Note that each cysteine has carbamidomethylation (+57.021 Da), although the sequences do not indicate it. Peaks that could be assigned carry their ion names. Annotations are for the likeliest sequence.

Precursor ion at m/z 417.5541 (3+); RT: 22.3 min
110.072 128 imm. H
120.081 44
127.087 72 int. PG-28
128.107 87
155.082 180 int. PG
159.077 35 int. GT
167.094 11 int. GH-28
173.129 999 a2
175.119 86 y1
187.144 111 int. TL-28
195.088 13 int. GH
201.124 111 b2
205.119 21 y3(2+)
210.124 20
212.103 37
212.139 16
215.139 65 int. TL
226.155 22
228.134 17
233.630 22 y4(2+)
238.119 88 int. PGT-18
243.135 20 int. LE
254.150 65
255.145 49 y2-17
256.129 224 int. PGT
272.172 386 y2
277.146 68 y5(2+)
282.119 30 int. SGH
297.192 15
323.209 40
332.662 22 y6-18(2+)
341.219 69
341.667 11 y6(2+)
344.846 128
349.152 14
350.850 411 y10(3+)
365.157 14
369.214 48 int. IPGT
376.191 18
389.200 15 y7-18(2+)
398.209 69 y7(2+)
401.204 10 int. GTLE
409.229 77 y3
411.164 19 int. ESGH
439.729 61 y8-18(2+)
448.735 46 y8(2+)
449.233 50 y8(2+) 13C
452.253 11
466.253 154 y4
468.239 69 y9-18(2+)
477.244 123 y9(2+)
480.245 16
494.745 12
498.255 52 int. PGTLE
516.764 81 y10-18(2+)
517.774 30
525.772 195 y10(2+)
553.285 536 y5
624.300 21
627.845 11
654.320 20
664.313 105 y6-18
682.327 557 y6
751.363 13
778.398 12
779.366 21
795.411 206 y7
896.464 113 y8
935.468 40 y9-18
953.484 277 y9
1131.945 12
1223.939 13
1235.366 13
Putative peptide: SIPGTLESGHPR
Probability: 99%
Modifications: none; Molecular formula: C53H87N17O18; Precursor error: -0.8 ppm; Measured neutral mass: 1249.640 Da

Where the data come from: In terms of species, the sample is from Homo sapiens. Fragmentation method: HCD.